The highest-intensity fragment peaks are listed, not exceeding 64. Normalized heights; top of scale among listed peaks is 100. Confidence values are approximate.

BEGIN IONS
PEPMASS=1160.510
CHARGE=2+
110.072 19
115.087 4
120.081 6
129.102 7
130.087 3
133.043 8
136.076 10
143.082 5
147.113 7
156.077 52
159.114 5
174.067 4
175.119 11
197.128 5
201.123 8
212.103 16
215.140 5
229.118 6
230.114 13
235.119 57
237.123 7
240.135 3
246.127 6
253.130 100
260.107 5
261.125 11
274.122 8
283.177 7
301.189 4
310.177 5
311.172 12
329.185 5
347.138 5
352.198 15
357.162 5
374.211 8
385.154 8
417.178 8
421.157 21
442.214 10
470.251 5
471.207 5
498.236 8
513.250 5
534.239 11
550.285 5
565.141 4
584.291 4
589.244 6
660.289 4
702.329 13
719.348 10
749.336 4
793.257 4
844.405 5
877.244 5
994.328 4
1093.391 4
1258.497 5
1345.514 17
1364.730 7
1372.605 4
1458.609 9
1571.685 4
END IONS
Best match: AASVC(cam)LM(ox)LLSNC(cam)C(cam)EDEVVPH, 0.99
Modifications: carbamidomethylation on C5, oxidation on M7, carbamidomethylation on C12 and carbamidomethylation on C13
Elemental formula: C94H154N26O34S4
Share of listed intensity explained: 70%
Precursor neutral mass: 2319.005 Da
Residues the ladder does not order: C5-M7, N11-V17
Annotation: 110.072 [Imm-H]; 115.087 [a2]; 133.043 [Imm-C(cam)]; 143.082 [b2]; 156.077 [y1]; 197.128 [VP internal]; 201.123 [LS internal]; 212.103 [b3-H2O]; 229.118 [EV internal]; 230.114 [b3]; 235.119 [y2-H2O]; 246.127 [C(cam)L-CO internal]; 253.130 [y2]; 260.107 [VC(cam) internal]; 261.125 [LM(ox) internal]; 274.122 [C(cam)L internal]; 301.189 [a4]; 311.172 [b4-H2O]; 329.185 [b4]; 347.138 [SVC(cam) internal]; 352.198 [y3]; 374.211 [LM(ox)L internal]; 421.157 [C(cam)LM(ox) internal]; 471.207 [b5-H2O]; 534.239 [C(cam)LM(ox)L internal]; 565.141 [C(cam)C(cam)ED internal]; 584.291 [b6-H2O]; 749.336 [b7]; 844.405 [b8-H2O]; 1258.497 [y10]; 1345.514 [y11]; 1458.609 [y12]; 1571.685 [y13]

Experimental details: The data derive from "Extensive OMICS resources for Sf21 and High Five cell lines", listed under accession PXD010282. Species in the dataset: Spodoptera frugiperda and Trichoplusia ni. Sample conditions: strain: Sf21; material: cells; extract: tryptic peptides, high pH reversed-phase prefractionated; method: MaxQuant Andromeda peak list, HCD FTMS. Peptides were generated by digestion with trypsin. These are deconvoluted peaks, so an ion of higher charge, the precursor included, can appear at its 1+ m/z.